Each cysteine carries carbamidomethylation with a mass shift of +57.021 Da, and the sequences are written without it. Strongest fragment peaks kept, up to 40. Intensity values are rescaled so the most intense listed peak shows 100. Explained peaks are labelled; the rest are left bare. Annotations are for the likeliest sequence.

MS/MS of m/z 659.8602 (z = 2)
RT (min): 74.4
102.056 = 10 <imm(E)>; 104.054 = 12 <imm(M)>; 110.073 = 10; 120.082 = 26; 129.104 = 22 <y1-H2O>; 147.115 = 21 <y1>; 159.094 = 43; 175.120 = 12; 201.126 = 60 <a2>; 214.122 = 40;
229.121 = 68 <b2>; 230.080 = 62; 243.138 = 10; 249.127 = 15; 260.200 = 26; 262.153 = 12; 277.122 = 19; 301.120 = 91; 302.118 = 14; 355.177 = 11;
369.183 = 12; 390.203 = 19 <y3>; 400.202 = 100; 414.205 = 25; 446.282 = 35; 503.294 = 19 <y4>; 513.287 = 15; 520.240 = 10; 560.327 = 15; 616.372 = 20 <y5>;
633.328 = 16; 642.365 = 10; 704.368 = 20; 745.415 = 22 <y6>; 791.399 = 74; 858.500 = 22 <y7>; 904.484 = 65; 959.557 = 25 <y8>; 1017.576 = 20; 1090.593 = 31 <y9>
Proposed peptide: VEMTLEILNEK
P(correct): 0.99
Next best: none close
Chemical formula: C57H99N13O20S | Mass error: +15.8 ppm | Share of listed intensity explained: 30% | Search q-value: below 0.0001 | Protein: Myoferlin (MYOF, Q9NZM1) | Protein positions: 1966-1976 | Taxon: Homo sapiens | Measured neutral mass: 1317.706 Da
Apparently also in the isolation window: DNALLSAIEESR/2 at m/z 659.34, with 175.12: y1 | 230.08: b2 | 262.15: y2 | 301.12: b3 | 414.21: b4 | 520.24: y4 | 633.33: y5 | 704.37: y6 | 791.40: y7 | 904.48: y8 | 1017.58: y9

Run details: The sample analysed here came from Homo sapiens. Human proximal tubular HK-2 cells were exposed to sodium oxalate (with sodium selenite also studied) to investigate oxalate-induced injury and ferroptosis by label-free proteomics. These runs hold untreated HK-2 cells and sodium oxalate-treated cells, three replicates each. Recorded for this sample: strain: HK-2; material: cells. The proteins were cleaved with trypsin. Data were collected with HCD fragmentation on Q Exactive.